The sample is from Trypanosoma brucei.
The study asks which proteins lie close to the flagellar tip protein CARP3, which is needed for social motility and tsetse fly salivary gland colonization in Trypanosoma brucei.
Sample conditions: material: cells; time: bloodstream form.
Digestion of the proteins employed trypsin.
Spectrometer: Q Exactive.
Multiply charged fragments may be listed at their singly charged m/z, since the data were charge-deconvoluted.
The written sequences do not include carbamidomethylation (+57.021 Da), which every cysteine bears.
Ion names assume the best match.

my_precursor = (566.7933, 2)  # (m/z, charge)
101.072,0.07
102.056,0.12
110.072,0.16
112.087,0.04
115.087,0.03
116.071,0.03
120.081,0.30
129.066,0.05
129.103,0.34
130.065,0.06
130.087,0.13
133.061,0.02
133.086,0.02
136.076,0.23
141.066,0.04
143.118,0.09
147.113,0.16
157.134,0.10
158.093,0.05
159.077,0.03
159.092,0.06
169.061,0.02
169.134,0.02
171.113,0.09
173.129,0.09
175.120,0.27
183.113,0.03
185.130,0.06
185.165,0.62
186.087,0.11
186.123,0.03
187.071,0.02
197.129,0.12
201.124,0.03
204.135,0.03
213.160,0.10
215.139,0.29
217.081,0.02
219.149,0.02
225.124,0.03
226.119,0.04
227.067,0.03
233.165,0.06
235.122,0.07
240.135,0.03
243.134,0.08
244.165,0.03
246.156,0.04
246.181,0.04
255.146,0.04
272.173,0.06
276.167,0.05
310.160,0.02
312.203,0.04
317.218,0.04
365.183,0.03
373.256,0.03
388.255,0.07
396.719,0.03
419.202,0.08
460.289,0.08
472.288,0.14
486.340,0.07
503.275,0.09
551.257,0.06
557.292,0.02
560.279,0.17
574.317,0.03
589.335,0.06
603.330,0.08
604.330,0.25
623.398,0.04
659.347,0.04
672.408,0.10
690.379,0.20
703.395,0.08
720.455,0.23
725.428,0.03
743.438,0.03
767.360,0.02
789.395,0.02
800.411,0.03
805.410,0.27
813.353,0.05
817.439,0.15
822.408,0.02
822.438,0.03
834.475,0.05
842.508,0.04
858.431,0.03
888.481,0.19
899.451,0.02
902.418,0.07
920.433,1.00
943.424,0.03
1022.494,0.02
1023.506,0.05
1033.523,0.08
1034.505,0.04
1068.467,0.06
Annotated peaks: immonium E at 102.056 | immonium R-NH3 at 112.087 | y(1)-NH3 at 158.093 | y(1) at 175.120 | a(2) at 185.165 | b(2) at 213.160 | y(2) at 276.167 | y(4) at 460.289 | y(5) at 589.335 | y(6) at 690.379 | y(7) at 805.410 | y(8)-H2O at 902.418 | y(8) at 920.433 | y(9) at 1033.523
Plausible peptides:
1) VIDDTEALTR	99%
Formula: C47H81N13O19
Monoisotopic mass: 1131.5772 Da
Bond coverage: 8 of 9
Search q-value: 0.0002
Observed mass: 1131.572 Da
Residues whose order the peaks leave open: A7-L8